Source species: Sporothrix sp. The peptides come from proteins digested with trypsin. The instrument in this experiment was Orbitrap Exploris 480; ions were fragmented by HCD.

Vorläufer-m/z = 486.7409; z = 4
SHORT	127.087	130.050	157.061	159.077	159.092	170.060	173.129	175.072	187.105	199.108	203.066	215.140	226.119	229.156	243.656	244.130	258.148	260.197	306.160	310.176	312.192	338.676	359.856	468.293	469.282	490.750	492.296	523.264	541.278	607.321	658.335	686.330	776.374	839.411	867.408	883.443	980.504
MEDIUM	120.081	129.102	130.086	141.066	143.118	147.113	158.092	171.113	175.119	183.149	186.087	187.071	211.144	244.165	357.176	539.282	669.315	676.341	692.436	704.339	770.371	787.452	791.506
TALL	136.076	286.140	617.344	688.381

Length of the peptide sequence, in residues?
16 residues in total.

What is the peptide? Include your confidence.
- EGRPTYYPPLTPHEMR (confident)

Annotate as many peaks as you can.
136.08	Y immonium
158.09	y1-17
159.08	a2
175.12	y1
187.07	b2
306.16	y2
312.19	PLT internal
359.86	y9(3+)
490.75	y8(2+)
523.26	b5-18
539.28	y9(2+)
541.28	b5
669.32	y5
676.34	a6
686.33	b6-18
704.34	b6
770.37	y6
839.41	a7
867.41	b7
883.44	y7
980.50	y8
Likely also present: ADVAMPTLR (2+, m/z 487.26): b3 286.14, b4 357.18, y5 617.34, y6 688.38, y7 787.45